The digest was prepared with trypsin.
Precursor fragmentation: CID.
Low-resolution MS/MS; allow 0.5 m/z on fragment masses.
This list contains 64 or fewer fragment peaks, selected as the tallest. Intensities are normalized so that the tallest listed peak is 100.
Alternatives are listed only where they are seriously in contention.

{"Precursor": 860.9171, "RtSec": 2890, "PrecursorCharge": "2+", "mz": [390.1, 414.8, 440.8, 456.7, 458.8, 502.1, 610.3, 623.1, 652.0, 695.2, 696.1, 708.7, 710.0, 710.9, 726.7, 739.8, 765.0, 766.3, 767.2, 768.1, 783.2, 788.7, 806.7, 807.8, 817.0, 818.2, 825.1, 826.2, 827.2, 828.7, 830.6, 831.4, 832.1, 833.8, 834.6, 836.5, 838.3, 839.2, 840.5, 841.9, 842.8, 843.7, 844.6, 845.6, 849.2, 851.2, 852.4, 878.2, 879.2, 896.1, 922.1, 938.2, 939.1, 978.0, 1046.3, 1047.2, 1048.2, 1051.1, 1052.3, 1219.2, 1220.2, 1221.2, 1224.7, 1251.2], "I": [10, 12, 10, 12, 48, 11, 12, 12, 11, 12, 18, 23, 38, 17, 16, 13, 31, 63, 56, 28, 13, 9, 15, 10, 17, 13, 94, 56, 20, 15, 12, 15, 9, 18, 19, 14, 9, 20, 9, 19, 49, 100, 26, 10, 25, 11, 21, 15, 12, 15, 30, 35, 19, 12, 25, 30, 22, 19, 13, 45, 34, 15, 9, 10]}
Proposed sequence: ELDGSPALIN[+0.9840]SSPYEK
Confidence: 98%
Competing matches: none close
Mods: deamidation on N10
Mass error: -0.4 ppm
Matched intensity: 33%
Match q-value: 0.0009
Observed mass: 1719.820 Da
Order not fixed by the main ion series: E1-L2, D3-G4, P6-A7, S12-K16
Annotated peaks: 414.8 [b4] | 502.1 [b5] | 610.3 [y11^2+] | 623.1 [y5] | 652.0 [b7-H2O] | 710.0 [y6] | 710.9 [y6 isotope] | 739.8 [y14^2+] | 783.2 [b8] | 825.1 [y7] | 826.2 [y7 isotope] | 878.2 [b9-H2O] | 896.1 [b9] | 938.2 [y8] | 939.1 [y8 isotope] | 1051.1 [y9] | 1052.3 [y9 isotope] | 1219.2 [y11] | 1220.2 [y11 isotope]